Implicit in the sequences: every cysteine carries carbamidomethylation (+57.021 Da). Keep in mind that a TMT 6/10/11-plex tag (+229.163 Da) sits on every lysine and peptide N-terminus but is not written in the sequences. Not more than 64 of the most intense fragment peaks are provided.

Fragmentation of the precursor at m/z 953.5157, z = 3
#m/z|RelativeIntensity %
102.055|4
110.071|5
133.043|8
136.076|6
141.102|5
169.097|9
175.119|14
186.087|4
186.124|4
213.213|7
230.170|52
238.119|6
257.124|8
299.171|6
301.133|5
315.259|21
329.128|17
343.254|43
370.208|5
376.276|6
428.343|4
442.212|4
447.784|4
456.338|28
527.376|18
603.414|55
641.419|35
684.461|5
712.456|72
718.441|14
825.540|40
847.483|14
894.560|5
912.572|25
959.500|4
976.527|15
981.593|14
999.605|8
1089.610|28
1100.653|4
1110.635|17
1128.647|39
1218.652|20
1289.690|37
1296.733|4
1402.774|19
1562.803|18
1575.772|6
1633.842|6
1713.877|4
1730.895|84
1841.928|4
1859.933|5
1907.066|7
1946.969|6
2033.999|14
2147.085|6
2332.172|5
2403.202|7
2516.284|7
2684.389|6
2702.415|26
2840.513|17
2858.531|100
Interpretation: IIANALSSEPACLAEIEEDKAR (0.99)
Modified residues: only the fixed ones
Calculated mass: 2857.5261 Da
Intensity explained: 90%
Cleavages seen: 20 of 21
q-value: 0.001
From protein: DNA-dependent protein kinase catalytic subunit (PRKDC, P78527)
Taxon: Homo sapiens
Fragment annotation:
175.119: y1
603.414: y3
718.441: y4
847.483: y5
976.527: y6
1089.610: y7
1218.652: y8
1289.690: y9
1402.774: y10
1562.803: y11
1633.842: y12
1730.895: y13
1859.933: y14
1946.969: y15
2033.999: y16
2147.085: y17
2332.172: y19
2403.202: y20
2516.284: y21
343.254: b1
456.338: b2
527.376: b3
641.419: b4
712.456: b5
825.540: b6
912.572: b7
999.605: b8
1128.647: b9
1296.733: b11
959.500: y6-NH3
1713.877: y13-NH3
1841.928: y14-H2O
894.560: b7-H2O
981.593: b8-H2O
1110.635: b9-H2O
315.259: a1
428.343: a2
684.461: a5
1100.653: a9
2858.531: precursor
141.102: internal-PA-CO
169.097: internal-PA
186.087: internal-AN
257.124: internal-ANA
299.171: internal-IAN
329.128: internal-PAC
370.208: internal-IANA
442.212: internal-PACL
102.055: imm(E)
133.043: imm(C(cam))
230.170: whole tag

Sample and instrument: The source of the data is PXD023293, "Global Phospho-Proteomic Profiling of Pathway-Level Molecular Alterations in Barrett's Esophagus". Organism of origin: Homo sapiens. Conditions of this sample: material: esophageal biopsy; multiplexed: Barrett's esophagus, paired adjacent normal and non-Barrett's control biopsies. Proteins were subjected to digestion with trypsin. The mass spectrometer was Q Exactive HF-X. The peak lists were processed by MaxQuant, which moves fragments of known charge to their 1+ m/z.